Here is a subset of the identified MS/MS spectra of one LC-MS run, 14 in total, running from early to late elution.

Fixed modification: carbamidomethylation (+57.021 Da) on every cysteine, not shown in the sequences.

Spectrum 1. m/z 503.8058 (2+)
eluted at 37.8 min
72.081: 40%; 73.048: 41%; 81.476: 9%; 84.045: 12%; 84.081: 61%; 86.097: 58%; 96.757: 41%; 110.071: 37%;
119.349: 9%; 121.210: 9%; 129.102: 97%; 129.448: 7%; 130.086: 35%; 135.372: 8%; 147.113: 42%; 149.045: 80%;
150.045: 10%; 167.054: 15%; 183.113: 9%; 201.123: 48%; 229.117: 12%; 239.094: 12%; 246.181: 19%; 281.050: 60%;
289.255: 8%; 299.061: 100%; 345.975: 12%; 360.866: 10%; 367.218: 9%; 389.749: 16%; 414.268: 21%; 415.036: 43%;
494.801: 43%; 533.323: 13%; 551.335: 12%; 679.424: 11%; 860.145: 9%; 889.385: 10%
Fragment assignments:
129.10  y1-H2O
84.08  imm(K-NH3)
201.12  a2
494.80  precursor-H2O 2+
147.11  y1
72.08  imm(V)
110.07  imm(H)
130.09  y1-NH3
414.27  y4
246.18  y2
389.75  y7 2+
84.05  imm(E-H2O)
551.34  y5
229.12  b2
679.42  y6
Hits:
- EVVKHPAVK | 99%

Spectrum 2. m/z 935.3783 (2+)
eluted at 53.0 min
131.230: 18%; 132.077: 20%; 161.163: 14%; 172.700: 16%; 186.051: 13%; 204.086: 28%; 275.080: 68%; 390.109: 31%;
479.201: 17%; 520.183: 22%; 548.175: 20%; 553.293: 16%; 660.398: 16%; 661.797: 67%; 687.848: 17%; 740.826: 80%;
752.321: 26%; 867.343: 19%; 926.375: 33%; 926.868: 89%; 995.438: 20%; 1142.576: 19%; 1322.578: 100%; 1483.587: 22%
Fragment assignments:
1322.58  y11
926.87  precursor-NH3 2+
740.83  y13 2+
275.08  b2
661.80  y11 2+
926.38  precursor-H2O 2+
390.11  b3
752.32  y6
520.18  a5
995.44  y8
548.18  b5
867.34  y7
479.20  y4
Hits:
- NCDGTPTEKDCLCSGR | 90%

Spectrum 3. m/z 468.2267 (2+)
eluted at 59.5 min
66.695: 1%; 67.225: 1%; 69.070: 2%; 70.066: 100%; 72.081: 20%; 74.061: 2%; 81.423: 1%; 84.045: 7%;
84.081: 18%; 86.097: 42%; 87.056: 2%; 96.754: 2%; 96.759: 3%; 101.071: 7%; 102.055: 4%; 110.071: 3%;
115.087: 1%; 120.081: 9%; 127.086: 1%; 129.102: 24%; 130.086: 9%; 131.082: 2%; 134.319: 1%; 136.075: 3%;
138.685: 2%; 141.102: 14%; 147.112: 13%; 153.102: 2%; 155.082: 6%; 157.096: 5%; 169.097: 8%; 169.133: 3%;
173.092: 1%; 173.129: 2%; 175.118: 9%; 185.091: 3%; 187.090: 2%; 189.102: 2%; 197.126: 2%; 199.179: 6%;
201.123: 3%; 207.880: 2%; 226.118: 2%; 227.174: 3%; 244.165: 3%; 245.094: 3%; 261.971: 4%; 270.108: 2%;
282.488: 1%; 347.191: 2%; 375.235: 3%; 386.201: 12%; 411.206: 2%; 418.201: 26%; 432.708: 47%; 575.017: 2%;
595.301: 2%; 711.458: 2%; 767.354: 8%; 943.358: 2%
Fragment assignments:
70.07  imm(P)
432.71  y8 2+
129.10  y1-H2O
84.08  imm(K-NH3)
141.10  a2
147.11  y1
130.09  y1-NH3
120.08  imm(F)
169.10  b2
767.35  y7
84.05  imm(E-H2O)
155.08  int PG
102.06  imm(E)
347.19  y3
270.11  int PGD
74.06  imm(T)
595.30  y5
226.12  b3
127.09  int PG-CO
Hits:
- APGDTFAEK | 99%

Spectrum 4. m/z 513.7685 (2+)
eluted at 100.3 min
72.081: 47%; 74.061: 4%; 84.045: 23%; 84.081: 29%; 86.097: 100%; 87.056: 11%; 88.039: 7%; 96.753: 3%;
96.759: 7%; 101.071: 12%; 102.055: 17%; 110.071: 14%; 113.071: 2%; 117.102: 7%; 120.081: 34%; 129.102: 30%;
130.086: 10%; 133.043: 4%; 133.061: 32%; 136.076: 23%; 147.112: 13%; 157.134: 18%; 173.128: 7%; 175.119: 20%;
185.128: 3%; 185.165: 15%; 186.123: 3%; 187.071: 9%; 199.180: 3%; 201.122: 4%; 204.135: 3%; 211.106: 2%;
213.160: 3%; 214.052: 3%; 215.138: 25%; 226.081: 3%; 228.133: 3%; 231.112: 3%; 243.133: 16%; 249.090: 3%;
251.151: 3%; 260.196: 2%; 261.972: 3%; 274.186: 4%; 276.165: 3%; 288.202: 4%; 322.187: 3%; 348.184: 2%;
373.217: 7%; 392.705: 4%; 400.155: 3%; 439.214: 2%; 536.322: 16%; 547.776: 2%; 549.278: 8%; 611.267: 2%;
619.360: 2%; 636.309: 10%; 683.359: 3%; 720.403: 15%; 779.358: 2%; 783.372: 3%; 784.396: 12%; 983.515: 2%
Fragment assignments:
86.10  imm(L/I)
72.08  imm(V)
215.14  a2
136.08  imm(Y)
84.05  imm(E-H2O)
175.12  y1
102.06  imm(E)
243.13  b2
536.32  y4
720.40  y6-CH4SO
784.40  y6
274.19  y2
392.71  y6 2+
74.06  imm(T)
683.36  y5
619.36  y5-CH4SO
Hits:
- LETM[Oxidation]YVVR | 98%

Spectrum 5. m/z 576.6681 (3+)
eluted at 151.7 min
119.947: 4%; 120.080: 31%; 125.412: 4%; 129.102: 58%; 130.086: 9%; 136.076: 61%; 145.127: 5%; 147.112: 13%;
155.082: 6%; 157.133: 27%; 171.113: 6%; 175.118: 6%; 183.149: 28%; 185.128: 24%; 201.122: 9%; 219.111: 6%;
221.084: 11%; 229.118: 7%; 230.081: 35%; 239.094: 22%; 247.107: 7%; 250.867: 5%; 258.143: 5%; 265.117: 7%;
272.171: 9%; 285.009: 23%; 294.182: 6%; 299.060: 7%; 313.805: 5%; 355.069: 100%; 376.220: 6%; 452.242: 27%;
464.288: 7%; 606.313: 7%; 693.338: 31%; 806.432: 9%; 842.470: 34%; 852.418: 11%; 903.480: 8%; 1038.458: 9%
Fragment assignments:
129.10  y1-H2O
693.34  y6
452.24  y8 2+
147.11  y1
130.09  y1-NH3
806.43  y7
903.48  y8
606.31  y5
376.22  y3
258.14  y2-NH3
Hits:
- IKVVLSGGAPLSTETQK | 90%

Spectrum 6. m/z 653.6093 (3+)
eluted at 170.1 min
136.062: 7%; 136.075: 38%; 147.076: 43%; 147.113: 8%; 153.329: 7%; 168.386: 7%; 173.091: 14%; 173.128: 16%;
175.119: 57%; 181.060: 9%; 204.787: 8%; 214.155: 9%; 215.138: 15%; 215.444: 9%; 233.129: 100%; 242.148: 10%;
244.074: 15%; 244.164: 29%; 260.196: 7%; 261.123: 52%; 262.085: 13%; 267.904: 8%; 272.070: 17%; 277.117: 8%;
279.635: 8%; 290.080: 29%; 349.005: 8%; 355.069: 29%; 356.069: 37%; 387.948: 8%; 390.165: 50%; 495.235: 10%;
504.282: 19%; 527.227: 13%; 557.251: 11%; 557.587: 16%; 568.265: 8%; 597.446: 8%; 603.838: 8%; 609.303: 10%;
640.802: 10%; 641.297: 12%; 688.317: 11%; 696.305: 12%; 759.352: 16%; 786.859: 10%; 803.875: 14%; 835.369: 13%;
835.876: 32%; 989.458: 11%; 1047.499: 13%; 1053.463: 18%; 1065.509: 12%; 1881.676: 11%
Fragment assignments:
175.12  y1
390.17  int PYE
136.08  imm(Y)
290.08  b2
1053.46  y8
272.07  b2-H2O
759.35  y6
527.23  y8 2+
835.37  y14 2+
262.09  a2
696.31  y12-H2O 2+
989.46  y8-CH4SO
688.32  y5
557.25  y4-NH3
786.86  y13 2+
640.80  y11 2+
495.24  y8-CH4SO 2+
Hits:
- ECPYEAGVFM[Oxidation]ANHFDR | 90%

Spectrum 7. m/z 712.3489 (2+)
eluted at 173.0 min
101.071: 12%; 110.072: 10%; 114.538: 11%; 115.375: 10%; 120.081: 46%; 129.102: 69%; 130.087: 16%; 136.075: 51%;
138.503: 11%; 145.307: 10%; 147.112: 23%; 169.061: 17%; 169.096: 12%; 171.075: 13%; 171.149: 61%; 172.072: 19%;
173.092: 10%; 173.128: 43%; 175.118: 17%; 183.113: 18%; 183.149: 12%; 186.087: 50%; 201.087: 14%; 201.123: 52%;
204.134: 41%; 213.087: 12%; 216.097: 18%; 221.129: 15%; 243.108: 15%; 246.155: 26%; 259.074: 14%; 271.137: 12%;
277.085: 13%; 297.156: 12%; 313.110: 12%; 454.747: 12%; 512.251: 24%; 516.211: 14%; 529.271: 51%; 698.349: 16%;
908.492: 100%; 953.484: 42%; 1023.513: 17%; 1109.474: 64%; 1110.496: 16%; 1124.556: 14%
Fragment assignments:
908.49  y8
129.10  y1-H2O
136.08  imm(Y)
186.09  b2
512.25  y4
147.11  y1
1023.51  y9
169.06  b2-NH3
130.09  y1-NH3
698.35  y6
1124.56  y10
516.21  b5
454.75  y8 2+
Hits:
- ANNTDPISVMAYK | 99%

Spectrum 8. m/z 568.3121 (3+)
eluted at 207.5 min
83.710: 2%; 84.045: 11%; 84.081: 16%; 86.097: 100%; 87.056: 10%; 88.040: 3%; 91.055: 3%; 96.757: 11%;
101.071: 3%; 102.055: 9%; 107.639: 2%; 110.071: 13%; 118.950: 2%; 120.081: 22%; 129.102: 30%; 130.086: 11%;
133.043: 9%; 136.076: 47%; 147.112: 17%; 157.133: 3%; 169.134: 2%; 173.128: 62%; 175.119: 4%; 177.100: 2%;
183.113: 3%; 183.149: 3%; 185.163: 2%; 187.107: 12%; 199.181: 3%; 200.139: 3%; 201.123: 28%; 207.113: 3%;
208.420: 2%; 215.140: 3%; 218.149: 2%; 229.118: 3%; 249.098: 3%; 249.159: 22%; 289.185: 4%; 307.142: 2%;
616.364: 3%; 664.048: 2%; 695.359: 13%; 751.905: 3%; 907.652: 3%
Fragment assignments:
86.10  imm(L/I)
173.13  a2
129.10  y1-H2O
201.12  b2
147.11  y1
84.08  imm(K-NH3)
695.36  y13 2+
84.05  imm(E-H2O)
130.09  y1-NH3
87.06  imm(N)
102.06  imm(E)
289.19  y3
751.91  y14 2+
616.36  y6
200.14  y2-H2O
183.11  b2-H2O
229.12  int LD
88.04  imm(D)
218.15  y2
Hits:
- SLLSESDKNILDVAAK | 90%

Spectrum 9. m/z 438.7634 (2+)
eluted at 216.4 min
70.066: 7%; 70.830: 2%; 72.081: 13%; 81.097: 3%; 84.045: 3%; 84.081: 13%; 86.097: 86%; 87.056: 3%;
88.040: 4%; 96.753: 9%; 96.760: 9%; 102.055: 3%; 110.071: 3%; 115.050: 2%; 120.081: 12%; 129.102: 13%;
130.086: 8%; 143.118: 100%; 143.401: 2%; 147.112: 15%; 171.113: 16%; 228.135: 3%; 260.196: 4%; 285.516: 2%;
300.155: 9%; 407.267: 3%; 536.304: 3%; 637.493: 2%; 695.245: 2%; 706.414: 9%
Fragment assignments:
143.12  a2
86.10  imm(L/I)
171.11  b2
147.11  y1
129.10  y1-H2O
84.08  imm(K-NH3)
120.08  imm(F)
300.16  int GLE
706.41  y6
130.09  y1-NH3
260.20  y2
84.05  imm(E-H2O)
407.27  y3
536.30  y4
228.14  b3
102.06  imm(E)
Hits:
- GLGLEFIK | 99%

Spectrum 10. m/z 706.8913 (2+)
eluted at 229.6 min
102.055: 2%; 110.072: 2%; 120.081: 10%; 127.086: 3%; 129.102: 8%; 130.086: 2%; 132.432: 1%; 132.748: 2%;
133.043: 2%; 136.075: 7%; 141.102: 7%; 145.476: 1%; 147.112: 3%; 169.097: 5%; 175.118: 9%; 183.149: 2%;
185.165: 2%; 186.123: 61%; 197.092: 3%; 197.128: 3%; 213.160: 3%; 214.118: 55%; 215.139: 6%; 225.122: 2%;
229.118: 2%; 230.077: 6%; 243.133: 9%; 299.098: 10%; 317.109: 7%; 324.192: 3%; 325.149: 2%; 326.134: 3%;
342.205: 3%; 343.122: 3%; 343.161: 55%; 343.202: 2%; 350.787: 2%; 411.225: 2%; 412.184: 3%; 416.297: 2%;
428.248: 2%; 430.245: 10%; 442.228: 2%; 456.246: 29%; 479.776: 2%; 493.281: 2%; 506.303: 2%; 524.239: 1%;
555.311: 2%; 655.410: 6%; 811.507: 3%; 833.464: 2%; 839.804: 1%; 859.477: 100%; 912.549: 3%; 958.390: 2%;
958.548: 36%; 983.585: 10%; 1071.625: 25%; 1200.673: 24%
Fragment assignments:
299.10  b3-H2O
983.59  y10
129.10  y1-H2O
317.11  b3
655.41  y6
230.08  b2
912.55  y9
811.51  y8
412.18  b4-H2O
147.11  y1
130.09  y1-NH3
Hits:
- DNSIATGVPNALLK | 90%
Likely also present: NVEIVPQQAFLR, 2+, precursor 707.40. Ions: y1 175.12, b2 214.12, b3 343.16, b4 456.25, b5 555.31, y7 859.48, y8 958.55, y9 1071.63, y10 1200.67

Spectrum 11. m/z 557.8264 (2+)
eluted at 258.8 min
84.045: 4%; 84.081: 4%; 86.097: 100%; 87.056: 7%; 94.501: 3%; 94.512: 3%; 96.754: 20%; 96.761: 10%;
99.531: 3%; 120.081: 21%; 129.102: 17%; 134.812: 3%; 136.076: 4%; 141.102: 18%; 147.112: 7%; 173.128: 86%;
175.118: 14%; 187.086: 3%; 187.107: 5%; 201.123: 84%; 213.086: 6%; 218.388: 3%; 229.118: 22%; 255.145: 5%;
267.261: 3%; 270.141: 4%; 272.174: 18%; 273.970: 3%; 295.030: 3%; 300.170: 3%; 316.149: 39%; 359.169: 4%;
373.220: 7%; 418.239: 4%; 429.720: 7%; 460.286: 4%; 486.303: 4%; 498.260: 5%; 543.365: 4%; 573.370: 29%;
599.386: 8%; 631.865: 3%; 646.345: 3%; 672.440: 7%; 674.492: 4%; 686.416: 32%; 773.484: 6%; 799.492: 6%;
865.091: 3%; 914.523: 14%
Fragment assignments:
86.10  imm(L/I)
173.13  a2
201.12  b2
316.15  b3
686.42  y6
272.17  y2
175.12  y1
914.52  y8
599.39  y5
373.22  y3
799.49  y7
255.15  y2-NH3
498.26  b5-H2O
486.30  y4
Hits:
- SLDLSLLTPR | 99%
Likely also present: DLNTVLTAIR, 2+, precursor 558.32. Ions: b2 229.12, y4 460.29, y5 573.37, y6 672.44, y7 773.48

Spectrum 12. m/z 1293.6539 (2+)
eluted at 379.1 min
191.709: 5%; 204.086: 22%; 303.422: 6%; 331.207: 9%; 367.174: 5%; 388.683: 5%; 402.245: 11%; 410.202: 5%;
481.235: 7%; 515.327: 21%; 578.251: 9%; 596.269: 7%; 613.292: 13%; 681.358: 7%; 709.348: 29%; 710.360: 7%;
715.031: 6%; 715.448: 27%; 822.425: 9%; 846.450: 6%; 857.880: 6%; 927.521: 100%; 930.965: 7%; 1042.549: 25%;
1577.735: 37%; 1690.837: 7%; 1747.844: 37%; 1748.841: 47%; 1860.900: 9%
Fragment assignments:
927.52  y9
1748.84  y16 isotope
1577.74  y14
1747.84  y16
709.35  b8-NH3
715.45  y7
1042.55  y10
515.33  y5
613.29  b7
402.25  y4
822.43  b9-NH3
1860.90  y17
331.21  y3
481.24  b6-NH3
596.27  b7-NH3
1690.84  y15
930.97  y17 2+
410.20  b5-NH3
Hits:
- LANAGADIIGINCNFDPDTVLAGVR | 90%

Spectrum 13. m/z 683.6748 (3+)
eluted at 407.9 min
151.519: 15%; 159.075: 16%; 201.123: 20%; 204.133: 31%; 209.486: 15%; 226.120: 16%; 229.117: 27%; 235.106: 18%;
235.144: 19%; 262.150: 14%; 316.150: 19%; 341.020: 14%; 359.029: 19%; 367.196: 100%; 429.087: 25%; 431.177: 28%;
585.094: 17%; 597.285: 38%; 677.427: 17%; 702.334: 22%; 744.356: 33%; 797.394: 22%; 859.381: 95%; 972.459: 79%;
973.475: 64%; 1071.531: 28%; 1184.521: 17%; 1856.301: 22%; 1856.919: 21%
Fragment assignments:
367.20  y3
859.38  y7
972.46  y8
597.29  y5
744.36  y6
204.13  y2
1071.53  y9
431.18  int SDLD
229.12  int DL
797.39  b8-H2O
201.12  int IS
316.15  int ISD
159.08  b2
Hits:
- SAISDLDLYVLDFTEYGK | 99%

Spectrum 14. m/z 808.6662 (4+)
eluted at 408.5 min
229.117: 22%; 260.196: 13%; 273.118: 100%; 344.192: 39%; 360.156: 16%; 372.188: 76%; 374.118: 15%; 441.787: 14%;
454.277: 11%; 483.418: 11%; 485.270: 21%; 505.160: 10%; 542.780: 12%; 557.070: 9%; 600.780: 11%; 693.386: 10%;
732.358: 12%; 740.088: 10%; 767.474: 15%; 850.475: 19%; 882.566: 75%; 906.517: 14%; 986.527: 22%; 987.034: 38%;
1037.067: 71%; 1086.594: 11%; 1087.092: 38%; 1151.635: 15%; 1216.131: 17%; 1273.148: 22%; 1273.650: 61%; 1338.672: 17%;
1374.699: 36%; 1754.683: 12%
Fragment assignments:
273.12  b3
372.19  b4
1037.07  y18 2+
1273.65  y22 2+ isotope
344.19  a4
987.03  y17 2+ isotope
1273.15  y22 2+
229.12  int EV
986.53  y17 2+
485.27  b5
1338.67  y23 2+
374.12  int DEE
767.47  y7
906.52  y16 2+
260.20  y2
1086.59  y19 2+
454.28  y4
693.39  y12 2+
505.16  int MDEE
Hits:
- SANVIAMDEEVTCLVVDRESFVSLIGHIK | 90%

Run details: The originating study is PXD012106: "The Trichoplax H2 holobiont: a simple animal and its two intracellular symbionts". In terms of species, the sample is from Trichoplax sp. H2. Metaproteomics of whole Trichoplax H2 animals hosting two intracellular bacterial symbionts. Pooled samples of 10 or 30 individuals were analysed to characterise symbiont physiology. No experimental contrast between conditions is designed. Sample details: material: whole animals. Proteins were digested with trypsin. Instrument and fragmentation method: Q Exactive, HCD.